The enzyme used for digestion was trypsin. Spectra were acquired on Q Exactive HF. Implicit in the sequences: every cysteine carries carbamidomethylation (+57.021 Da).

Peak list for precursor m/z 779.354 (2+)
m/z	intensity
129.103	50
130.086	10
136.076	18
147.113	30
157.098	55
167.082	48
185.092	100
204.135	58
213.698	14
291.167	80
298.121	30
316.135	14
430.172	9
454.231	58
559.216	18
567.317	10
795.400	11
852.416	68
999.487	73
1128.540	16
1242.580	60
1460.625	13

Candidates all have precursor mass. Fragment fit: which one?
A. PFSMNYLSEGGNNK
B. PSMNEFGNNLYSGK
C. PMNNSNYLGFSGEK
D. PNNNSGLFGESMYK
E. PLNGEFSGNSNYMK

Choose B, PSMNEFGNNLYSGK. The matched b and y ions number 2 for A, 15 for B, 2 for C, 2 for D and 2 for E.

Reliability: 0.99
Annotation: 129.103: y(1)-H2O, 130.086: y(1)-NH3, 136.076: Imm-Y, 147.113: y(1), 157.098: a(2), 167.082: b(2)-H2O, 185.092: b(2), 204.135: y(2), 291.167: y(3), 298.121: b(3)-H2O, 316.135: b(3), 430.172: b(4), 454.231: y(4), 559.216: b(5), 567.317: y(5), 795.400: y(7), 852.416: y(8), 999.487: y(9), 1128.540: y(10), 1242.580: y(11), 1460.625: y(13)